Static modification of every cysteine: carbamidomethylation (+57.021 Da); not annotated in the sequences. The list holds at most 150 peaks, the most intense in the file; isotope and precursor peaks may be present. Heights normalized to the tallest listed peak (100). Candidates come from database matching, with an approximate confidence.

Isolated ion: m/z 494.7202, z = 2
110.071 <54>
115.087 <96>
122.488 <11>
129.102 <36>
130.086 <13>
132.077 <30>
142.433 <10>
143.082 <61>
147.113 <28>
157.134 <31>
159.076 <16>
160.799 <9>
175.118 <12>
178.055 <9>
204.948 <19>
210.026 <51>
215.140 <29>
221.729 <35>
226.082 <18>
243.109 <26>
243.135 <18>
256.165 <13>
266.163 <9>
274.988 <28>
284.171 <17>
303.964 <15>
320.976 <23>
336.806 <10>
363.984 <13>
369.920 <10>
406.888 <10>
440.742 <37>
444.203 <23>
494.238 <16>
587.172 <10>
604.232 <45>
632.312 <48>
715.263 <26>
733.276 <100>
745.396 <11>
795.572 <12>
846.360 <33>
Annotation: y1 +K 147.11; y2 +H 284.17; y3 +C 444.20; y4 +C 604.23; y5 +E 733.28; y6 +L 846.36; b2 +AA 143.08; b3 +L 256.17; y1-H2O 129.10; y1-NH3 130.09; y2-H2O 266.16; y5-H2O 715.26; a2 115.09; internal-LE-CO 215.14; internal-LE 243.14; internal-ECCH 587.17; H immonium 110.07
Candidate: AALECCHK, 0.99
PTMs: only the fixed ones; Molecular formula: C39H65N13O13S2; Calculated monoisotopic mass: 987.4266 Da; Matched intensity: 55%; Residues whose order the peaks leave open: none

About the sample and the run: Proteins were proteolysed with trypsin. Instrument = Orbitrap Fusion. Fragment m/z values are singly charged equivalents where a charge could be assigned, and as recorded otherwise.